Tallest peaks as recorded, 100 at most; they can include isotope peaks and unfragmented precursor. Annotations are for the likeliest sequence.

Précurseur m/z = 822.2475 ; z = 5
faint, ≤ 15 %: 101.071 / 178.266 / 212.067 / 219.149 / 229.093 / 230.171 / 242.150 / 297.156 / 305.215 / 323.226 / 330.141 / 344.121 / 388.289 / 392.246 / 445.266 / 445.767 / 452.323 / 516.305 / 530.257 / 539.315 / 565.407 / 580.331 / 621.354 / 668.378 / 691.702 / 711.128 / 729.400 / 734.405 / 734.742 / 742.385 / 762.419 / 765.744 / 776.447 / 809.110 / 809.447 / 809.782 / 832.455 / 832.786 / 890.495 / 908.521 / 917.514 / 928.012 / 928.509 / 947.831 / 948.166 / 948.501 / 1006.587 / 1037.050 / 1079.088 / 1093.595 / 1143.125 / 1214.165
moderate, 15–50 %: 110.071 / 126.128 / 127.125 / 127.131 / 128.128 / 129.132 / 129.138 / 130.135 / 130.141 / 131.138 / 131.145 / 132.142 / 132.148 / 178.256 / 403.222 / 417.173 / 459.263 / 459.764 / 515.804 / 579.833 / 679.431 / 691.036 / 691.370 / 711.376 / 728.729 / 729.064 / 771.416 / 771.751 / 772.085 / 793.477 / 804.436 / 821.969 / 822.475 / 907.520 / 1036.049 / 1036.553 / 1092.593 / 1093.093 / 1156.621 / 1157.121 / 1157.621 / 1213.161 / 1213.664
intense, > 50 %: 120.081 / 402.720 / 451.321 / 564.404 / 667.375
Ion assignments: 451.321: y1, 564.404: y2, 679.431: y3, 793.477: y4, 907.520: y5, 1006.587: y6, 392.246: b1, 539.315: b2, 667.375: b3, 804.436: b4, 402.720: b4²⁺, 917.514: b5, 459.263: b5²⁺, 515.804: b6²⁺, 579.833: b7²⁺, 928.012: b13²⁺, 1036.049: b15²⁺, 691.036: b15³⁺, 1092.593: b16²⁺, 728.729: b16³⁺, 1156.621: b17²⁺, 771.416: b17³⁺, 1213.161: b18²⁺, 809.110: b18³⁺, 947.831: b23³⁺, 776.447: y4-NH3, 890.495: y5-NH3, 621.354: b8-H2O²⁺, 229.093: internal NN, 242.150: internal LQ, 330.141: internal TGNG, 344.121: internal NND, 101.071: Q immonium, 110.071: H immonium, 120.081: F immonium, 305.215: intact tag, 126.128: reporter ion, 127.125: reporter ion, 127.131: reporter ion, 128.128: reporter ion, 129.132: reporter ion, 129.138: reporter ion, 130.135: reporter ion, 130.141: reporter ion, 131.138: reporter ion, 131.145: reporter ion, 132.142: reporter ion, 132.148: reporter ion, 403.222: b4²⁺+i, 452.323: y1+i, 459.764: b5²⁺+i, 516.305: b6²⁺+i, 565.407: y2+i, 580.331: b7²⁺+i, 668.378: b3+i, 691.370: b15³⁺+i, 691.702: b15³⁺+2i, 729.064: b16³⁺+i, 729.400: b16³⁺+2i, 771.751: b17³⁺+i, 772.085: b17³⁺+2i, 809.447: b18³⁺+i, 809.782: b18³⁺+2i, 908.521: y5+i, 928.509: b13²⁺+i, 948.166: b23³⁺+i, 948.501: b23³⁺+2i, 1036.553: b15²⁺+i, 1037.050: b15²⁺+2i, 1093.093: b16²⁺+i, 1093.595: b16²⁺+2i, 1157.121: b17²⁺+i, 1157.621: b17²⁺+2i, 1213.664: b18²⁺+i, 1214.165: b18²⁺+2i
First choice: (tmtpro)-SFQHLLQTLNRPDSELQLSTGNGLFVNNDLK(tmtpro), probability 0.99
Calculated mass: 4106.2046 Da | Cleavages seen: 19 of 30 | Residues whose order the peaks leave open: T8-D13, S14-E15, S19-G23, L24-F25

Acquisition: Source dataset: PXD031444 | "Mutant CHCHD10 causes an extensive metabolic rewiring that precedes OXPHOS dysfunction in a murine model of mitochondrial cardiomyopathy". Sample: Mus musculus. Sample conditions: material: heart. The peptides come from proteins digested with trypsin. How were the spectra acquired? On Orbitrap Fusion Lumos, using HCD.